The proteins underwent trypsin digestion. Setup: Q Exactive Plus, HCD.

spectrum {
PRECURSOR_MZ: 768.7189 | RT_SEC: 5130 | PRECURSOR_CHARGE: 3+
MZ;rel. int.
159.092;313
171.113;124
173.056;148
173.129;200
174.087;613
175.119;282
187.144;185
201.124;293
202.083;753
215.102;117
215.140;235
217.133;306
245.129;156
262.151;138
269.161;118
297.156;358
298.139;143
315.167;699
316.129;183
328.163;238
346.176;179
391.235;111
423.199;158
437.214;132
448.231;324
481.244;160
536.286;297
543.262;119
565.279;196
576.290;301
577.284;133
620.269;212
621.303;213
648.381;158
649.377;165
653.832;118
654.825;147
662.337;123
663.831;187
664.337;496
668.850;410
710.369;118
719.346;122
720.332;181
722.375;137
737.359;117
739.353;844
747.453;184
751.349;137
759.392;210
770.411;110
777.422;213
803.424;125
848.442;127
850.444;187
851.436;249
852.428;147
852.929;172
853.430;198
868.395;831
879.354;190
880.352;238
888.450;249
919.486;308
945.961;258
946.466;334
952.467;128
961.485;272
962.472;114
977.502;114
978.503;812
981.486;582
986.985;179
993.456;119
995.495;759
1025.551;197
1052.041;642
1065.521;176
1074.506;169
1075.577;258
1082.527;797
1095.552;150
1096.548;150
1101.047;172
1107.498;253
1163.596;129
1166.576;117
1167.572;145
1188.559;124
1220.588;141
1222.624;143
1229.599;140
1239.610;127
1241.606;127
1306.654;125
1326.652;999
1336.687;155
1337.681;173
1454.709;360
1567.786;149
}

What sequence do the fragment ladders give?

The 3+ precursor ion, m/z 768.7189, has neutral mass 2303.135 Da.

The y-ion series, read from the C-terminus, with a start of 19.018 (water plus a proton):
y1 175.119: +156.101 = R
y2 262.151: +87.032 = S
y3 448.231: +186.080 = W
y4 576.290: +128.059 = Q
y5 739.353: +163.063 = Y
y6 868.395: +129.042 = E
y7 981.486: +113.091 = L/I
y8 1082.527: +101.041 = T
y9 1229.599: +147.072 = F
y10 1326.652: +97.053 = P
y11 1454.709: +128.057 = Q
y12 1567.786: +113.077 = L/I
MH+ exceeds the last y ion by 736.36, corresponding to an open gap

From a start of one proton (1.007), the b ions read from the N-terminal end:
b2 202.083: +201.076 = a mass that would fit N + S
b3 315.167: +113.084 = L/I
b ion 737.359: +422.192 = an open gap
b ion 850.444: +113.085 = L/I
b ion 978.503: +128.059 = Q
b ion 1222.624: +244.121 = a mass that would fit F + P, or L/I + M

These steps get as far as (201.076 Da)L(422.192 Da)LQPFTLEYQWSR, leaving the gaps open. L stands for leucine or isoleucine, which have the same mass.

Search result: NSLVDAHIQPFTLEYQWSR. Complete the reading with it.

201.076 = NS (calculated 201.075)
422.192 = VDAH (calculated 422.191)
The whole peptide comes to 2303.133 Da, against 2303.135 measured.

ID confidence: 99%
Assignments: 1326.652 y10, 739.353 y5, 868.395 y6, 978.503 b9, 1082.527 y8, 995.495 y16++, 202.083 b2, 315.167 b3, 1052.041 y17++, 174.087 a2, 981.486 y7, 1454.709 y11, 297.156 b3-H2O, 946.466 y15++ 13C, 448.231 y3, 159.092 imm(W), 217.133 int. PF-CO, 576.290 y4, 201.124 int. SL, 175.119 y1, 945.961 y15++, 888.450 y14++, 215.140 int. TL, 173.129 int. SL-CO, 853.430 y13++ 13C, 663.831 y10++, 850.444 b8, 187.144 int. TL-CO, 720.332 b7-NH3, 986.985 y16-NH3++, 346.176 int. PFT, 1065.521 b18++, 852.929 y13++, 481.244 b9-NH3++, 423.199 int. VDAH, 245.129 int. PF, 1095.552 y18++, 1567.786 y12, 654.825 y10-H2O++, 298.139 b3-NH3, 1222.624 b11, 1229.599 y9, 262.151 y2, 437.214 int. DAHI, 1306.654 b12-NH3, 662.337 b12++, 719.346 b7-H2O, 710.369 b13-NH3++, 653.832 b12-NH3++, 215.102 int. VD, 737.359 b7